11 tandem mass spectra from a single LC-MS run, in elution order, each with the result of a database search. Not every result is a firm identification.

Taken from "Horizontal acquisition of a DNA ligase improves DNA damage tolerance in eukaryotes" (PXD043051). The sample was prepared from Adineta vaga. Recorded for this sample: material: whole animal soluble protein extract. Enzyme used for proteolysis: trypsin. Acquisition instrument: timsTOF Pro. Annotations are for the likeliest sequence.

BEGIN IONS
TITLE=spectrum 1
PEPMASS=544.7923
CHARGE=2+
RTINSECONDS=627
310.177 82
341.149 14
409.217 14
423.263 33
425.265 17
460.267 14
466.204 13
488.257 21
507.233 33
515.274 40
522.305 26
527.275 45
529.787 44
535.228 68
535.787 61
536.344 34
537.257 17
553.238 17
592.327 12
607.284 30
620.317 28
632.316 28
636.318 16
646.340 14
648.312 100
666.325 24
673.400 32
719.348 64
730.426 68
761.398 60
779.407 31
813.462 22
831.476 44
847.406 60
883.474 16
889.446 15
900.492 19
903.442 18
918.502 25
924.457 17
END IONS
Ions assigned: {"310.177": "y2", "423.263": "y3", "536.344": "y4", "673.400": "y5", "730.426": "y6", "831.476": "y7", "918.502": "y8", "553.238": "b6", "666.325": "b7", "779.407": "b8", "813.462": "y7-H2O", "900.492": "y8-H2O", "341.149": "b4-H2O", "535.228": "b6-H2O", "648.312": "b7-H2O", "761.398": "b8-H2O", "924.457": "b9-H2O", "535.787": "p-H2O^2"}
Best match: ST(-h2o)STGHLIYK (tentative); or S(-h2o)TSTGHLIYK (doubtful); or STS(-h2o)TGHLIYK (doubtful)

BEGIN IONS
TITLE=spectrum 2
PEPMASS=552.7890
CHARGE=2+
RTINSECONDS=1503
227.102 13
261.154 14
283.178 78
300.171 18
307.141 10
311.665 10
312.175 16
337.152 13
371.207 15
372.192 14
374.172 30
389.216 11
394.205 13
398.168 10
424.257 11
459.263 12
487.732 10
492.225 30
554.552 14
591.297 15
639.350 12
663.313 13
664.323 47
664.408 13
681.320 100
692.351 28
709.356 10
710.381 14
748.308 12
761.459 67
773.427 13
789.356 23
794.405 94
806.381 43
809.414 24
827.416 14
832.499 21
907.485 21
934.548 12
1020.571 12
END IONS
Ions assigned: {"261.154": "y2", "389.216": "y3", "681.320": "y5", "794.405": "y6", "907.485": "y7", "424.257": "b5", "371.207": "y3-H2O", "372.192": "y3-NH3", "663.313": "y5-H2O"}
Best match: GGT(-h2o)LIEYQNK (fairly confident)
Modifications: dehydration on T3
Calculated monoisotopic mass: 1103.5611 Da
Backbone bonds with an ion: 5 of 9

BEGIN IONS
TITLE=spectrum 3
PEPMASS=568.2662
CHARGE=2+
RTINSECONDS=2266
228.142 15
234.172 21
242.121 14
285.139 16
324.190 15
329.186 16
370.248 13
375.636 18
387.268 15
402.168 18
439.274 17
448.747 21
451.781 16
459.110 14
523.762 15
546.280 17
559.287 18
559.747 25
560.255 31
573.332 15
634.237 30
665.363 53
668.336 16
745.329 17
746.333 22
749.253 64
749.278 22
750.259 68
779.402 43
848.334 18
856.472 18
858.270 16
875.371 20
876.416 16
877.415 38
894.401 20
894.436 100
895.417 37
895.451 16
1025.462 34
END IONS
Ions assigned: no assignments
Best match: none found

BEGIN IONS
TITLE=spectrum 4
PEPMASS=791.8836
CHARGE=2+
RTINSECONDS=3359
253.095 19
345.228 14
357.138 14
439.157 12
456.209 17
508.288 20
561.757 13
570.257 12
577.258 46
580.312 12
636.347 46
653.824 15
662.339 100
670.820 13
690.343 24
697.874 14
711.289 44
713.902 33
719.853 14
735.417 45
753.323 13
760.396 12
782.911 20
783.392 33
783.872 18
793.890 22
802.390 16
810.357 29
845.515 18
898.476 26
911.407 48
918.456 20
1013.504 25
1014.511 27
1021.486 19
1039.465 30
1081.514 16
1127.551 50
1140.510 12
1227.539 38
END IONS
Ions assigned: {"345.228": "y3", "508.288": "y4", "636.347": "y5", "735.417": "y6", "898.476": "y7", "1013.504": "y8", "1127.551": "y9", "662.339": "y11^2", "719.853": "y12^2", "357.138": "b4", "456.209": "b5", "570.257": "b6", "653.824": "y11-NH3^2", "1014.511": "y8 iso1"}
Best match: SGDPVNDYVQYAVR (confident)
Modifications: none
Calculated monoisotopic mass: 1581.7423 Da
Backbone bonds with an ion: 10 of 13

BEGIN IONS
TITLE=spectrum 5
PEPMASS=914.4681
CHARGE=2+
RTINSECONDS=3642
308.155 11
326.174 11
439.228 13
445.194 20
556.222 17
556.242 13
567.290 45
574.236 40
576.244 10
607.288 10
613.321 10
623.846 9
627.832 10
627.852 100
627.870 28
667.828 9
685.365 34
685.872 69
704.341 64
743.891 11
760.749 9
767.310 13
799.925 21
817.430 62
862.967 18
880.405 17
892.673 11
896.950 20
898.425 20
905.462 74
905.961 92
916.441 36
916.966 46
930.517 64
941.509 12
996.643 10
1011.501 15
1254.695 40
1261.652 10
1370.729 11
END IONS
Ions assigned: {"439.228": "y3", "567.290": "y4", "704.341": "y5", "817.430": "y6", "930.517": "y7", "898.425": "b8", "1011.501": "b9", "1261.652": "b11", "627.832": "y10-NH3^2", "880.405": "b8-H2O", "905.462": "p-H2O^2", "905.961": "p-NH3^2"}
Best match: EALND(me)NNILLHQYTR (doubtful); or E(me)ALNDNNILLHQYTR (doubtful)

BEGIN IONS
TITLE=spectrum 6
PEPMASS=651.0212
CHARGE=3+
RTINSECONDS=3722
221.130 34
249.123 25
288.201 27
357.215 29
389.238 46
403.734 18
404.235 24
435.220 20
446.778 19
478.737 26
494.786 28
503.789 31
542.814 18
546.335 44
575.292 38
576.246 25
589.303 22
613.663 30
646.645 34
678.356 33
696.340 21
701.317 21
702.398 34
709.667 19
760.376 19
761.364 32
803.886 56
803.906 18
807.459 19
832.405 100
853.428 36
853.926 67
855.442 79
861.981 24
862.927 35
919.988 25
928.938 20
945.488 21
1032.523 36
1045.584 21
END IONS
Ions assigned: no assignments
Best match: unassigned

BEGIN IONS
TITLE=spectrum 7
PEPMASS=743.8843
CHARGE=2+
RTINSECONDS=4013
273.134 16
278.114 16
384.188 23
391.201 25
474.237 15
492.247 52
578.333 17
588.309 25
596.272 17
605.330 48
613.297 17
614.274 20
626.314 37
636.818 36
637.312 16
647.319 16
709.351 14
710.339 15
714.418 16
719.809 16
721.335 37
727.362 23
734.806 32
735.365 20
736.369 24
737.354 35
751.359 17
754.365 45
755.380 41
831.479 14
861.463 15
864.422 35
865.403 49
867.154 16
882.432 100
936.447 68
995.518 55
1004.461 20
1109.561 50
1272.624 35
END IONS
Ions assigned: {"384.188": "y3", "626.314": "y5", "754.365": "y6", "882.432": "y7", "995.518": "y8", "1109.561": "y9", "1272.624": "y10", "636.818": "y10^2", "492.247": "b4", "605.330": "b5", "736.369": "y6-H2O", "737.354": "y6-NH3", "864.422": "y7-H2O", "865.403": "y7-NH3", "474.237": "b4-H2O", "588.309": "b5-NH3", "735.365": "p-NH3^2", "278.114": "int YN", "391.201": "int LYN"}
Best match: TLYNIQQELDLH (confident)
Modifications: none
Calculated monoisotopic mass: 1485.7464 Da
Backbone bonds with an ion: 7 of 11

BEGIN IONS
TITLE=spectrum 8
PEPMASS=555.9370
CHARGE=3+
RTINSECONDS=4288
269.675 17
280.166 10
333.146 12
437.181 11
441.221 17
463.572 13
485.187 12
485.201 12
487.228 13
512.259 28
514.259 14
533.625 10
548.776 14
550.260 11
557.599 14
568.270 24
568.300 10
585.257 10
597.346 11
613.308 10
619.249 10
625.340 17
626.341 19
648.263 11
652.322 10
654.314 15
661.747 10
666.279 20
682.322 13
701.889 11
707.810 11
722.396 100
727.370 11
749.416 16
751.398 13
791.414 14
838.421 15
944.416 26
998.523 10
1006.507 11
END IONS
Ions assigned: {"441.221": "y3", "512.259": "y4", "625.340": "y5", "722.396": "y6", "568.270": "b5", "682.322": "b6", "944.416": "b8", "550.260": "p-NH3^3"}
Best match: PNIDQNFDPLAEHR (fairly confident)
Modifications: none
Calculated monoisotopic mass: 1664.7907 Da
Backbone bonds with an ion: 6 of 13

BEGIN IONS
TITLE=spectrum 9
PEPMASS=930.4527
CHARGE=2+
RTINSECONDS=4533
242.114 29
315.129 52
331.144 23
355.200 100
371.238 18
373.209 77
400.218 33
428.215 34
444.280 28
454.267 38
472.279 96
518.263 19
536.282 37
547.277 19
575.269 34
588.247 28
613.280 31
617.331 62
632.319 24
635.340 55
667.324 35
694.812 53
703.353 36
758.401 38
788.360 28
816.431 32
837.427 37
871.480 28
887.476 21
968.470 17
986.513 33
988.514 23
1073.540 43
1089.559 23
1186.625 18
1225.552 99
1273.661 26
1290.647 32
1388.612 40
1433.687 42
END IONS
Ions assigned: {"536.282": "y4", "667.324": "y5", "837.427": "y7", "968.470": "y8", "1225.552": "y10", "613.280": "y10^2", "1388.612": "y11", "694.812": "y11^2", "373.209": "b4", "472.279": "b5", "635.340": "b6", "242.114": "b3-H2O", "355.200": "b4-H2O", "454.267": "b5-H2O", "617.331": "b6-H2O", "444.280": "a5"}
Best match: SATLVYPC(cam)MGIMQFNK (fairly confident)
Modifications: carbamidomethylation on C8
Calculated monoisotopic mass: 1858.8780 Da
Backbone bonds with an ion: 7 of 15

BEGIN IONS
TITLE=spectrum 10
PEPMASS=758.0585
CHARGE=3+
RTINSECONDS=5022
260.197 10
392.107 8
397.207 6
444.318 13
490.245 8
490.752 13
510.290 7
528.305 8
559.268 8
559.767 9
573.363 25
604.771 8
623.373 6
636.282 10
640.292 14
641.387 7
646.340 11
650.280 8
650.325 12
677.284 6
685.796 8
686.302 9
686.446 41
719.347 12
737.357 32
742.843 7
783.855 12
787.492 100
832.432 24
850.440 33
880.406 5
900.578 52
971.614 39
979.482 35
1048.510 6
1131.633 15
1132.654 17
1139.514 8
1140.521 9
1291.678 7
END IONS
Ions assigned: {"260.197": "y2", "444.318": "y4", "573.363": "y5", "686.446": "y6", "787.492": "y7", "900.578": "y8", "971.614": "y9", "1131.633": "y10", "1291.678": "y11", "646.340": "y11^2", "650.325": "b6", "737.357": "b7", "850.440": "b8", "979.482": "b9", "490.245": "b9^2", "1139.514": "b10", "650.280": "b11^2", "685.796": "b12^2", "719.347": "b7-H2O", "832.432": "b8-H2O", "677.284": "b12-NH3^2", "783.855": "b14-H2O^2", "392.107": "int C(cam)C(cam)A", "686.302": "b12^2 iso1", "1140.521": "b10 iso1"}
Best match: VLHNADSLEC(cam)C(cam)ALTIQ(deam)ALLK via the M+2 peak (fairly confident)
Modifications: carbamidomethylation on C10, carbamidomethylation on C11 and deamidation on Q16
Calculated monoisotopic mass: 2269.1446 Da
Backbone bonds with an ion: 12 of 19

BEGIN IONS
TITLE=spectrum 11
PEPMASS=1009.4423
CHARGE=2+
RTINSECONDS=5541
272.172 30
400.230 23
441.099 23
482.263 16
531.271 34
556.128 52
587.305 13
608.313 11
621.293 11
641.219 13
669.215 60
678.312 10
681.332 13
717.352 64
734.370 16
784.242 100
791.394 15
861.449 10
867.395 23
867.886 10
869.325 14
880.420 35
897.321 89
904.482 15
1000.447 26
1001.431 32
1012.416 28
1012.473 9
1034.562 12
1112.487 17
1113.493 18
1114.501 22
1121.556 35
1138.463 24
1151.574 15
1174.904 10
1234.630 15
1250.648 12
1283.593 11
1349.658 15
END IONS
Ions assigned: {"272.172": "y2", "400.230": "y3", "531.271": "y4", "717.352": "y5", "880.420": "y6", "1121.556": "y8", "1234.630": "y9", "1349.658": "y10", "441.099": "b3", "556.128": "b4", "669.215": "b5", "784.242": "b6", "897.321": "b7", "1138.463": "b9", "641.219": "a5", "869.325": "a7", "1000.447": "p-H2O^2"}
Best match: C(pyrocam)C(cam)HDLDLIQYWMQPR (leaning)